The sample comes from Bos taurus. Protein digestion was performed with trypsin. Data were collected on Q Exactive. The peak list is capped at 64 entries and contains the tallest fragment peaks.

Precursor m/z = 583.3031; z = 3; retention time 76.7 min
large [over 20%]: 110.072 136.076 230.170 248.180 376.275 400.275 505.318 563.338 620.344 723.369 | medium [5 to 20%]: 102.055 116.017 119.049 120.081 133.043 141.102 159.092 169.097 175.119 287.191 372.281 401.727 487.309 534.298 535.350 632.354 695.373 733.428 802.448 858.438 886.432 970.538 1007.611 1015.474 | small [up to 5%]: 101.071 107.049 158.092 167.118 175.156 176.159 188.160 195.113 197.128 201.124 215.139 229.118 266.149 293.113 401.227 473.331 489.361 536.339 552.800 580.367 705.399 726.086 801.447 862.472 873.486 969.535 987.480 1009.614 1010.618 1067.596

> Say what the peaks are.
* 376.28 = y1
* 505.32 = y2
* 620.34 = y3
* 733.43 = y4
* 862.47 = y5
* 287.19 = b1
* 400.28 = b2
* 563.34 = b3
* 723.37 = b4
* 886.43 = b5
* 1015.47 = b6
* 487.31 = y2-H2O
* 372.28 = a2
* 695.37 = a4
* 858.44 = a5
* 987.48 = a6
* 201.12 = int(LD-CO)
* 229.12 = int(LD)
* 293.11 = int(YE)
* 102.06 = imm E
* 133.04 = imm C(cam)
* 136.08 = imm Y
* 230.17 = whole tag

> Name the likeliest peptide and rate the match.
* (tmt)-GLYC(cam)YELDEK(tmt) (prob. 99%)

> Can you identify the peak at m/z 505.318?
mz=505.318; ion=y2; description=the last 2 residues (EK), charge 1+